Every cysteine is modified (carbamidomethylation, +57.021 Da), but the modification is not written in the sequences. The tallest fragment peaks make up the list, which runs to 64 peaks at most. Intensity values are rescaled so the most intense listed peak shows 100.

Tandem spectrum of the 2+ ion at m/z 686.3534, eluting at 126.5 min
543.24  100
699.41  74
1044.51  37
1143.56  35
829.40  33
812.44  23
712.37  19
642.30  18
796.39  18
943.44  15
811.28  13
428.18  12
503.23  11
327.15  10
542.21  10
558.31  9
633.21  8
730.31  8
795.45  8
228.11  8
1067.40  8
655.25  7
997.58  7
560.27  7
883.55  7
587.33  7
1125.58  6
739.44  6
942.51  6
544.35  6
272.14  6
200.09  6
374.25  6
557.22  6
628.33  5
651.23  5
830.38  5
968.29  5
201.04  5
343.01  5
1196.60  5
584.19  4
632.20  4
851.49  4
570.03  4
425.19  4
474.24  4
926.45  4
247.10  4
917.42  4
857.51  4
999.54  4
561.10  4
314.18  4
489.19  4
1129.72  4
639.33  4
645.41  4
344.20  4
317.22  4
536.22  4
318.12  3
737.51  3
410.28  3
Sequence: EIMDALGVPEAAR
P(correct): 0.99
PTMs: none; Calculated mass: 1370.6864 Da; Precursor error: +4.3 ppm; Backbone bonds with an ion: 8 of 12; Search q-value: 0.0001; Observed mass: 1370.692 Da; Residues the ladder does not order: E1-M3, A11-R13
Peak annotations:
317.22: y3 +AAR
543.24: y5 +PE
642.30: y6 +V
699.41: y7 +G
812.44: y8 +L
883.55: y9 +A
374.25: b3 +EIM
489.19: b4 +D
560.27: b5 +A
730.31: b7 +LG
829.40: b8 +V
926.45: b9 +P
228.11: y2-18
428.18: y4-18
795.45: y8-17
542.21: b5-18
655.25: b6-18
712.37: b7-18
811.28: b8-18
544.35: y5 M+1
830.38: b8 M+1

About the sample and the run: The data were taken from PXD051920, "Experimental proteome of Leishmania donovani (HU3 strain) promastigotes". Taxon: Leishmania donovani. Experimental condition: strain: HU3; material: promastigote cells; time: mid-logarithmic growth phase; medium: RPMI with 10% fetal bovine serum and hemin. The peptides result from digestion with trypsin. MS instrument: LTQ Orbitrap Velos. Fragment masses are of low resolution, good to about 0.5 m/z.